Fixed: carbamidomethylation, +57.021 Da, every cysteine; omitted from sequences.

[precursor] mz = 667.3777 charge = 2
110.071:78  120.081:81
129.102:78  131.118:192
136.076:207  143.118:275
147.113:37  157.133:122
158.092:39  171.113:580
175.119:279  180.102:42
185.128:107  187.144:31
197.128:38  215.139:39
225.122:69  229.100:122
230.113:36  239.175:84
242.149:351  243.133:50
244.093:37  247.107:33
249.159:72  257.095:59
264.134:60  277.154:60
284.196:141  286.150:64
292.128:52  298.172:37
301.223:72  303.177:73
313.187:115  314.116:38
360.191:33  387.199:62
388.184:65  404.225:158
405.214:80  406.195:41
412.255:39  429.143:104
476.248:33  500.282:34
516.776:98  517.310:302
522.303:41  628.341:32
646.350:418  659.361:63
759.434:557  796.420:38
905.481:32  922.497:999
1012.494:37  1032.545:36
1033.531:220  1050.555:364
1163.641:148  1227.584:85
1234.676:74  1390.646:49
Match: VALQYLELTQR
Probability: 0.99
Modifications: none | Error: +0.5 ppm | Intensity explained: 82% | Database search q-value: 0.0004 | Neutral mass: 1332.741 Da | Order not fixed by the main ion series: none
Peak labels: 175.119 = y(1), 303.177 = y(2), 404.225 = y(3), 517.310 = y(4), 646.350 = y(5), 759.434 = y(6), 922.497 = y(7), 1050.555 = y(8), 1163.641 = y(9), 1234.676 = y(10), 171.113 = b(2), 284.196 = b(3), 412.255 = b(4), 158.092 = y(1)-17, 286.150 = y(2)-17, 387.199 = y(3)-17, 500.282 = y(4)-17, 628.341 = y(5)-18, 1032.545 = y(8)-18, 1033.531 = y(8)-17, 516.776 = y(8)-18^2, 143.118 = a(2), 157.133 = AL-28 internal, 185.128 = AL internal, 187.144 = LT-28 internal, 197.128 = LT-18 internal, 215.139 = LT internal, 225.122 = LE-18 internal, 230.113 = TQ internal, 242.149 = LQ internal, 243.133 = LE internal, 249.159 = YL-28 internal, 264.134 = QY-28 internal, 277.154 = YL internal, 292.128 = QY internal, 313.187 = ALQ internal, 388.184 = YLE-18 internal, 405.214 = LQY internal, 406.195 = YLE internal, 476.248 = ALQY internal, 136.076 = Imm-Y

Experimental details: The study covers Spodoptera frugiperda and Trichoplusia ni. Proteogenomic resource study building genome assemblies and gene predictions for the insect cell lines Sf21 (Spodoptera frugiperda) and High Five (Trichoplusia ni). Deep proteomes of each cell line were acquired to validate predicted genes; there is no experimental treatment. Conditions of this sample: strain: Sf21; material: cells; extract: tryptic peptides, high pH reversed-phase prefractionated; method: MaxQuant Andromeda peak list, HCD FTMS. The digest was prepared with trypsin. Multiply charged fragments may be listed at their singly charged m/z, since the data were charge-deconvoluted.